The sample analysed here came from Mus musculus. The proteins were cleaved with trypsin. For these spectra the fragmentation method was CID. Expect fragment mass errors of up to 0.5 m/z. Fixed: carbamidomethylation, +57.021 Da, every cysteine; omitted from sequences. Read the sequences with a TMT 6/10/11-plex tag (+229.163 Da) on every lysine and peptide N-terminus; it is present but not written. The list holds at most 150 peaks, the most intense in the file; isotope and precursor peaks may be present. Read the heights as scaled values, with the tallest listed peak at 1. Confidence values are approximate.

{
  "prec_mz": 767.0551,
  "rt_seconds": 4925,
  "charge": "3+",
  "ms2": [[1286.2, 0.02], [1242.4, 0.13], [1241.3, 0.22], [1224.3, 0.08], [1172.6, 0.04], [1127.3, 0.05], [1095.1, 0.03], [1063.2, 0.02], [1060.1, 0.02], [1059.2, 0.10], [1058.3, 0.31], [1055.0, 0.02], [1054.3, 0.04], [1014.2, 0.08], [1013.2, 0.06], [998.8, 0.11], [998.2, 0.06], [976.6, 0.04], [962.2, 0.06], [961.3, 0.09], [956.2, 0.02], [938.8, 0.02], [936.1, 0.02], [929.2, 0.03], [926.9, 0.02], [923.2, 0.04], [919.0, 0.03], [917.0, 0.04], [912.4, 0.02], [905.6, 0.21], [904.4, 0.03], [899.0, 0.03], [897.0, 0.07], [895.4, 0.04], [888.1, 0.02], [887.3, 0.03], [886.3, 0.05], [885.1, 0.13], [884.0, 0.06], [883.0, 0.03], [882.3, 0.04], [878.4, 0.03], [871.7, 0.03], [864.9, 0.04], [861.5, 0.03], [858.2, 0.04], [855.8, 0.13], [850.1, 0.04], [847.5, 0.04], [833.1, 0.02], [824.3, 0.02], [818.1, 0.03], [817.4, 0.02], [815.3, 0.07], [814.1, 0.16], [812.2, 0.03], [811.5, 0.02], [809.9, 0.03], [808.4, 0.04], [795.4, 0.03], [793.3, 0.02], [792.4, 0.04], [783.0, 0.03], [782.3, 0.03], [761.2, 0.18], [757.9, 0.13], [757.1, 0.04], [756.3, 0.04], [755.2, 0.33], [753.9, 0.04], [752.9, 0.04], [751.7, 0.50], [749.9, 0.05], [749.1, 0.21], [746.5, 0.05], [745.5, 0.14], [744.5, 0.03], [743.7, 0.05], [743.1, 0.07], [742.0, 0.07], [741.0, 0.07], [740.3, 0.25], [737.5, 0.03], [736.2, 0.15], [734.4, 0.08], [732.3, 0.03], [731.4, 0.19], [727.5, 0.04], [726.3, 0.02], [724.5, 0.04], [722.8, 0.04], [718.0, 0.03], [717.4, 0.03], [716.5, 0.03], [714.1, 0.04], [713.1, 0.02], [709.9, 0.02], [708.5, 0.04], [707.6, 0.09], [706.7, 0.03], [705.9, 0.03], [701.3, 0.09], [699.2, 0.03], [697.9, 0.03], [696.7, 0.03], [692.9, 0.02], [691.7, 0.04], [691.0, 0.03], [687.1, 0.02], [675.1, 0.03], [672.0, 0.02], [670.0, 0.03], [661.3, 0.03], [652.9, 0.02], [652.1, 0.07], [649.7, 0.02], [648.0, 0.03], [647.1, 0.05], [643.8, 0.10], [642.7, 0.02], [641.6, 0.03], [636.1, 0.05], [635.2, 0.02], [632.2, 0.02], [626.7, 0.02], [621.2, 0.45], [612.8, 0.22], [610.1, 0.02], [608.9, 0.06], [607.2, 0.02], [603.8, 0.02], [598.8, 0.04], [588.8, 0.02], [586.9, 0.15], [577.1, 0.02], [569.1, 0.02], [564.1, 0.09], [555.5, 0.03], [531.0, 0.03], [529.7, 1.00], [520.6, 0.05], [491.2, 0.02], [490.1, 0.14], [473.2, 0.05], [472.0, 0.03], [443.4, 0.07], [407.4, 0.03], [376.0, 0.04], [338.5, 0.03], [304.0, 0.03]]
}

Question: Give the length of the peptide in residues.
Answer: 17 residues in total.

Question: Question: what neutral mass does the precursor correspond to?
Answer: 2298.143 Da, i.e. (m/z − 1.00728) × 3.

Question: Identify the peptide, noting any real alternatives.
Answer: VADWLAQNNPPQM(ox)VWER [near certain]

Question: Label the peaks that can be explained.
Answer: 304.0 [y2+], 490.1 [y3+], 491.2 [y3+ isotope], 529.7 [y8++], 564.1 [b8++], 586.9 [y9++], 621.2 [b9++], 643.8 [y10++], 701.3 [b4+], 707.6 [y11++], 734.4 [y12-H2O++], 736.2 [y5+], 761.2 [parent-H2O+++], 814.1 [b5+], 815.3 [b5+ isotope], 855.8 [b13++], 885.1 [b6+], 886.3 [b6+ isotope], 905.6 [b14++], 961.3 [y7+], 962.2 [y7+ isotope], 998.8 [b15++], 1058.3 [y8+], 1059.2 [y8+ isotope], 1241.3 [b9+], 1242.4 [b9+ isotope]

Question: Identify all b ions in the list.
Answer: b4, b5, b6, b8, b9, b13, b14 and b15.